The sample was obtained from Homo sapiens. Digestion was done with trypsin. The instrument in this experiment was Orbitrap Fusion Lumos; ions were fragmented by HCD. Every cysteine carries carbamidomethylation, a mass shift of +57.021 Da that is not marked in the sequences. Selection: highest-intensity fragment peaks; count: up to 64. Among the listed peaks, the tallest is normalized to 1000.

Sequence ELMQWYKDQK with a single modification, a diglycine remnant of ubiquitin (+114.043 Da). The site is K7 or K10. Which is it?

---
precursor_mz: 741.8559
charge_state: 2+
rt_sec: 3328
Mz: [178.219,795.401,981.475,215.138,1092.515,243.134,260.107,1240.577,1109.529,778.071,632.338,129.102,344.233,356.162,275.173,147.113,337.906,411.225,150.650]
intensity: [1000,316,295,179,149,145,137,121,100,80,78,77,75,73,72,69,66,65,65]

For y1 at 147.113 and y2 at 275.173, K7 gives a match and placement on K10 gives none. The modification resides on K7; written in full, ELMQWYK(gg)DQK.

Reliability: 0.99
Labelled peaks:
- 129.10: y1-H2O
- 147.11: y1
- 215.14: a2
- 243.13: b2
- 260.11: internal MQ
- 275.17: y2
- 356.16: b3-H2O
- 632.34: y4
- 795.40: y5
- 981.48: y6
- 1092.52: y7-NH3
- 1109.53: y7
- 1240.58: y8